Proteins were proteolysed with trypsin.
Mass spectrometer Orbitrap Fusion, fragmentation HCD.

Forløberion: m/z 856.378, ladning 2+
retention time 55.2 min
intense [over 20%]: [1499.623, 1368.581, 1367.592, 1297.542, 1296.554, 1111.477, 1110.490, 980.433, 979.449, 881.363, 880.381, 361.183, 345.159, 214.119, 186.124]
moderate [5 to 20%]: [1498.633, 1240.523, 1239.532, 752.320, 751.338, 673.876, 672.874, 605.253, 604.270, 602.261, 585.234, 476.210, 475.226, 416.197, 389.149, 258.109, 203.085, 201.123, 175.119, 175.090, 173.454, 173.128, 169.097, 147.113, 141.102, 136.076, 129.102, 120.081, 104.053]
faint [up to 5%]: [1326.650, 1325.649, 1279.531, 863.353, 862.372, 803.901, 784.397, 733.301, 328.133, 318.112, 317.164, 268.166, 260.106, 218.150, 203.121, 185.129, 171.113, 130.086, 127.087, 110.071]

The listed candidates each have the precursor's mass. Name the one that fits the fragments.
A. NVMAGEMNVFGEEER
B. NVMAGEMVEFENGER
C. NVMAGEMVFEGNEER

(B)
Compare the matched b and y ions: 13 for A, 17 for B and 15 for C.

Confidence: 0.99
Peak identities: imm M (104.053), imm F (120.081), internal-MA-CO (175.090), y1 (175.119), a2 (186.124), internal-MA (203.085), b2 (214.119), internal-AGE (258.109), internal-MAG (260.106), a3 (317.164), internal-GEM (318.112), b3-NH3 (328.133), b3 (345.159), y3 (361.183), internal-MAGE (389.149), b4 (416.197), y4 (475.226), b6-NH3 (585.234), b6 (602.261), y5 (604.270), b7 (733.301), y6 (751.338), y7-H2O (862.372), y7-NH3 (863.353), y7 (880.381), y8 (979.449), y9 (1110.490), y10 (1239.532), y11-NH3 (1279.531), y11 (1296.554), y12 (1367.592), y13 (1498.633), y13 13C (1499.623)